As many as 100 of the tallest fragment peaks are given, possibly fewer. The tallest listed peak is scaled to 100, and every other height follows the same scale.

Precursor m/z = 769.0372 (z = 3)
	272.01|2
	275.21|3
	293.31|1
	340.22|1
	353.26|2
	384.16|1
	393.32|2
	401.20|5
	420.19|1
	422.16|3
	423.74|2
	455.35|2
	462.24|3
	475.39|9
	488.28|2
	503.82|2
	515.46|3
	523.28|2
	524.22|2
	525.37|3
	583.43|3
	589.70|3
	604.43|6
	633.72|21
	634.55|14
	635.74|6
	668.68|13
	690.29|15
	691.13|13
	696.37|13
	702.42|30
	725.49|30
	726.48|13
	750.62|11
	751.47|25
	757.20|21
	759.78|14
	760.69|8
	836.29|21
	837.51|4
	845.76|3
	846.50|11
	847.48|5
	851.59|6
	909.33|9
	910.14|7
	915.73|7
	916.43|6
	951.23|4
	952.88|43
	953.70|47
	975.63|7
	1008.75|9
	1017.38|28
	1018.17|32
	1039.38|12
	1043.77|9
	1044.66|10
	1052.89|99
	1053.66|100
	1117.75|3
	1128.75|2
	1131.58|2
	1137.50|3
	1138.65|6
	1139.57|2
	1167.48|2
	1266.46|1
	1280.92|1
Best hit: AEAESM[Oxidation]YQIKYEELQ[Deamidated]SLAGK
Probability: 98%
Runners-up: none close
PTMs: oxidation on M6 and deamidation on Q15; Calculated mass: 2304.0831 Da; Precursor error: +2.9 ppm; Matched intensity: 44%; Bonds covered: 13 of 19; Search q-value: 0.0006; Species: Homo sapiens; Observed mass: 2304.090 Da; Order taken from the database: S5-M6, Y7-Q8, E13-L14, S16-L17, A18-K20
Marked peaks:
275.21 → y(3)
475.39 → y(5)
604.43 → y(6)
846.50 → y(8)
423.74 → y(8)++
975.63 → y(9)
1138.65 → y(10)
633.72 → y(11)++
690.29 → y(12)++
836.29 → y(14)++
952.88 → y(16)++
1017.38 → y(17)++
1052.89 → y(18)++
702.42 → y(18)+++
1117.75 → y(19)++
401.20 → b(4)
1039.38 → b(9)
1167.48 → b(10)
851.59 → b(14)++
1008.75 → y(17)-H2O++
909.33 → b(8)-NH3 or y(15)++
847.48 → y(8) iso1
1139.57 → y(10) iso1

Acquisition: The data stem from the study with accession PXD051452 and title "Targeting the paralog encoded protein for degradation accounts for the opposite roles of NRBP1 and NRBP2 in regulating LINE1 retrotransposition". The biological material was derived from Homo sapiens. Sample conditions: strain: MCF-7; material: cells; extract: immunoprecipitate, in-gel trypsin digest. Digestion was done with trypsin. Fragment tolerance: 0.5 m/z.